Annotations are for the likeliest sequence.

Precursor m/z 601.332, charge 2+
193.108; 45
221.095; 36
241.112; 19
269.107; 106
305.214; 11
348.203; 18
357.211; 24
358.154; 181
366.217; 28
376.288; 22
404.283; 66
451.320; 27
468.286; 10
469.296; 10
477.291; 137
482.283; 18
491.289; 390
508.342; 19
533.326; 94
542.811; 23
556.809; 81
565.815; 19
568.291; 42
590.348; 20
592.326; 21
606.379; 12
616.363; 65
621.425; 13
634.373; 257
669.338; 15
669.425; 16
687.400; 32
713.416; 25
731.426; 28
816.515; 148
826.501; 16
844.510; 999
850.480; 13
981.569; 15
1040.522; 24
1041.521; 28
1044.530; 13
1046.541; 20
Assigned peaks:
y2	221.095
int(HM-CO)	241.112
int(HM)	269.107
cleaved tag	305.214
int(PLH)	348.203
y3	358.154
a1	376.288
b1	404.283
b6-H2O 2+	482.283
b6 2+	491.289
b2	533.326
b7 2+	556.809
y5	568.291
p-H2O 2+	592.326
a3	606.379
b3-H2O	616.363
b3	634.373
y6	669.338
b4-H2O	713.416
b4	731.426
a5	816.515
b5-H2O	826.501
b5	844.510
b6	981.569
Likeliest peptide: (+304.21)-VETPLHMA
Confidence in the match: very high
Modifications: a TMTpro tag on the N-terminus
Theoretical neutral mass: 1200.6497 Da
Backbone bonds with an ion: 7 of 7
Observed mass: 1200.649 Da

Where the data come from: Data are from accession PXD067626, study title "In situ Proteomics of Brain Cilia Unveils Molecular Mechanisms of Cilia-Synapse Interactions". The sample derives from Mus musculus. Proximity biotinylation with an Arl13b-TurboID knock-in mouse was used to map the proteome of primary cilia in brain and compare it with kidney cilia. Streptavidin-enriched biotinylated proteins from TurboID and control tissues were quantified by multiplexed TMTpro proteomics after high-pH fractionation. Recorded for this sample: extract: streptavidin-enriched biotinylated proteins; fraction: fraction 4. Proteolytic enzyme: trypsin. Fragmentation type: HCD.